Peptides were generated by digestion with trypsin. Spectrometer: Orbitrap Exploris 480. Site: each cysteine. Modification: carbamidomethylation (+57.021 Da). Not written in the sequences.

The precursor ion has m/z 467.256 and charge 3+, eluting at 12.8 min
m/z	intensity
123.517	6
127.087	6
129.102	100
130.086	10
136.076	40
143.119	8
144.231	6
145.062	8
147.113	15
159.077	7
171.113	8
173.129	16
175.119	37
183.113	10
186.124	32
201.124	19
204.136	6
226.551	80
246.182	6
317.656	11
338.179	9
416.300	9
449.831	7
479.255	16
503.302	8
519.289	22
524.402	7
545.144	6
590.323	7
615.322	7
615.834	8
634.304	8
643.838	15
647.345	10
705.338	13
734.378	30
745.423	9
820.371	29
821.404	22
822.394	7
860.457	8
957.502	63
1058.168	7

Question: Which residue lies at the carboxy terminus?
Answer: Arginine, R.

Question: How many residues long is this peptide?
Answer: Peptide length = 13 residues.

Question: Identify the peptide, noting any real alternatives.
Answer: LGSGKPDAEEIKR
How sure: 99%
Alternatives: none close

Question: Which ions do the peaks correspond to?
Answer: 957.50 (y8) | 175.12 (y1) | 479.26 (y8^2) | 643.84 (y12^2) | 745.42 (y6) | 416.30 (y3) | 143.12 (a2) | 860.46 (y7) | 171.11 (b2) | 615.32 (y11^2)

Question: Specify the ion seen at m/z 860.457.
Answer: What appears at m/z 860.457 is y7, namely the last 7 residues (DAEEIKR), charge 1+.

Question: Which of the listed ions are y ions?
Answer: y1, y3, y6, y7, y8, y11 and y12.

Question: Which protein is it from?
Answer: protein kinase C (FOMPIDRAFT_1112130, S8EJ91, Fomitopsis schrenkii), residues 1030 to 1042.